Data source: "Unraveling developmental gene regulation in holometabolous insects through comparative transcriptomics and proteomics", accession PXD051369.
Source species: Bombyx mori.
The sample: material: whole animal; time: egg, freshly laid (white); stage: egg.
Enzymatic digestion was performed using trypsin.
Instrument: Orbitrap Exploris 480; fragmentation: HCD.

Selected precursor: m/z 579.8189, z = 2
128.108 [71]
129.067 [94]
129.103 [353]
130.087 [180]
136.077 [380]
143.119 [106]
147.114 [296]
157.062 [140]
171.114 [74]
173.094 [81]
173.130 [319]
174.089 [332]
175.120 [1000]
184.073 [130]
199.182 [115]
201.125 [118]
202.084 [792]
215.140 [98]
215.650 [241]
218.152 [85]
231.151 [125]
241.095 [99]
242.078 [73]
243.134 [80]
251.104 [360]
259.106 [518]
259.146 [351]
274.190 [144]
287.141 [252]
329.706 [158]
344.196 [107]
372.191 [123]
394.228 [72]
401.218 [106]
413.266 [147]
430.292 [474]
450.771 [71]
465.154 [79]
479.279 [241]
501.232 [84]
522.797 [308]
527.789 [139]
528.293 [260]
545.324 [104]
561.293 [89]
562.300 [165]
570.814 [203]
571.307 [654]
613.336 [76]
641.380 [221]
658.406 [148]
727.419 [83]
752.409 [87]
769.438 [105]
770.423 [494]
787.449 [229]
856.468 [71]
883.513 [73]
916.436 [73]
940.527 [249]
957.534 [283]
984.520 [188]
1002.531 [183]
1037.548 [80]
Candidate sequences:
- NSGIELDVRR | secure
Molecular formula: C47H83N17O17; Calculated mass: 1157.6153 Da; Bond coverage: 8 of 9; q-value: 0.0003; Order not fixed by the main ion series: V8-R9
Ions assigned: 143.119 is internal GI-CO, 171.114 is internal GI, 174.089 is a_2, 175.120 is y_1, 184.073 is b_2-H2O, 202.084 is b_2, 215.140 is internal IE-CO, 241.095 is b_3-H2O, 242.078 is b_3-NH3, 243.134 is internal IE, 259.106 is b_3, 329.706 is y_5^2+, 344.196 is a_4, 372.191 is b_4, 394.228 is y_6^2+, 413.266 is y_3-NH3, 430.292 is y_3, 450.771 is y_7^2+, 479.279 is y_8^2+, 501.232 is b_5, 522.797 is y_9^2+, 528.293 is y_4-NH3, 545.324 is y_4, 570.814 is precursor-H2O^2+, 571.307 is precursor-NH3^2+, 641.380 is y_5-NH3, 658.406 is y_5, 769.438 is y_6-H2O, 770.423 is y_6-NH3, 787.449 is y_6, 883.513 is y_7-NH3, 940.527 is y_8-NH3, 984.520 is b_9